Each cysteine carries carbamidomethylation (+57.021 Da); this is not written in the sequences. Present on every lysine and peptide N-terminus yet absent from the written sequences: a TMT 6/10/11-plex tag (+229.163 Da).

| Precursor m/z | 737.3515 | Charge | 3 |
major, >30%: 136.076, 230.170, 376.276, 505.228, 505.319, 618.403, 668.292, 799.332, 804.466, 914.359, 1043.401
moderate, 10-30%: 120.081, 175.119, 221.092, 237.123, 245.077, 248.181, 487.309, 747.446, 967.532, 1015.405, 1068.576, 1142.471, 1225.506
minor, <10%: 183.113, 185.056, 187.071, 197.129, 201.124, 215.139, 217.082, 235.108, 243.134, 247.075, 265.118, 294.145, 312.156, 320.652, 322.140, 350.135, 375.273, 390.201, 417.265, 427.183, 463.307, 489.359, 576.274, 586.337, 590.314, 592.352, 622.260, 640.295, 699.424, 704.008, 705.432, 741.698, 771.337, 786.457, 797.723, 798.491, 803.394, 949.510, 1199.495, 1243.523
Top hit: CDYMDEVTYGELEK (confidence 0.99)
Modified residues: only the fixed ones | Chemical formula: C90[13C]8H150N18[15N]2O33S2 | Monoisotopic mass: 2209.0325 Da | Intensity explained: 82% | Neutral mass: 2209.033 Da | Order taken from the database: none
Ion assignments:
- y1, 376.276
- y2, 505.319
- y3, 618.403
- y4, 747.446
- y5, 804.466
- y6, 967.532
- y7, 1068.576
- b1, 390.201
- b2, 505.228
- b3, 668.292
- b4, 799.332
- b5, 914.359
- b6, 1043.401
- b7, 1142.471
- b8, 1243.523
- y2-H2O, 487.309
- y5-H2O, 786.457
- b8-H2O, 1225.506
- a3, 640.295
- a4, 771.337
- a6, 1015.405
- internal VT-H2O, 183.113
- internal GE, 187.071
- internal VT, 201.124
- internal EL-CO, 215.139
- internal DE-CO, 217.082
- internal YG, 221.092
- internal TY-CO, 237.123
- internal EL, 243.134
- internal DE, 245.077
- internal MD, 247.075
- internal TY, 265.118
- internal TYG, 322.140
- internal YGE, 350.135
- Imm-Y, 136.076
- cleaved tag, 230.170

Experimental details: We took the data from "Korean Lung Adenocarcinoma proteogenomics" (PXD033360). The sample material stems from Homo sapiens. Conditions of this sample: material: lung tissue; clinical group: never-smoker lung adenocarcinoma without EGFR or ALK alteration; extract: tryptic peptides, high-pH reversed-phase fraction, global proteome; fraction: 14. Enzyme used for proteolysis: trypsin. The instrument was Q Exactive, and the fragmentation method was HCD.